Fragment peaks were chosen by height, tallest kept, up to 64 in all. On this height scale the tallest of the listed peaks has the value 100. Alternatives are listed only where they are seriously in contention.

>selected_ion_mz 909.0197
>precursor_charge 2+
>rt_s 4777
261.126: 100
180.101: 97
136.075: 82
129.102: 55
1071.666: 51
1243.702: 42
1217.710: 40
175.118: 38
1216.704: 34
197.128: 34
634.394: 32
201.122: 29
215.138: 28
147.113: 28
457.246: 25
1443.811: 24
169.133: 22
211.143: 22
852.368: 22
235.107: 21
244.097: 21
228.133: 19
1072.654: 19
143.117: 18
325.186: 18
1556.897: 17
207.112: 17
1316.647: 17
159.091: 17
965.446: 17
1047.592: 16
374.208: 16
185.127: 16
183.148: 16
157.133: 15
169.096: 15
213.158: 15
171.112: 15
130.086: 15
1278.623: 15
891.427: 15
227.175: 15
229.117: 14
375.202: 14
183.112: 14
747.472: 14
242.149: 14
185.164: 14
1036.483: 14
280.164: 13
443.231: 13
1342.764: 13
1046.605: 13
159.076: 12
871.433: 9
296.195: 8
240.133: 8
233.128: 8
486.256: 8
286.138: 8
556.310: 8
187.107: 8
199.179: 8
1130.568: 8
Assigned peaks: 261.126 (b2); 129.102 (y1-18); 1071.666 (y10); 1243.702 (y11); 197.128 (b2-64); 634.394 (y6); 147.113 (y1); 457.246 (b4-18); 1443.811 (y13); 228.133 (int IGG); 325.186 (int PNL); 1556.897 (y14); 374.208 (b3); 130.086 (y1-17); 375.202 (int IGGF); 747.472 (y7); 1342.764 (y12); 233.128 (a2); 486.256 (int ITVD(+57.02)); 556.310 (b5-18)
Candidate: LM(+15.99)ITVD(+57.02)PNLIGGFLIK
Confidence in the match: strong, 90%
PTMs: oxidation on M2 and carbamidomethylation on D6
Chemical formula: C84H141N19O23S
Monoisotopic mass: 1816.0168 Da
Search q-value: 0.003
From protein: ATP synthase subunit delta, chloroplastic (atpD, A0T0F0)
Neutral mass: 1816.025 Da
Order not fixed by the main ion series: L1-M2, P7-L9, G11-I15

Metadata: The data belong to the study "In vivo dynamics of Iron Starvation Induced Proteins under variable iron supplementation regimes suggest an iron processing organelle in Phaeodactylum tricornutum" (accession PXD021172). The sample comes from Phaeodactylum tricornutum. Sample details: material: cells. Proteins were cut into peptides with trypsin. Instrument | Q Exactive Plus.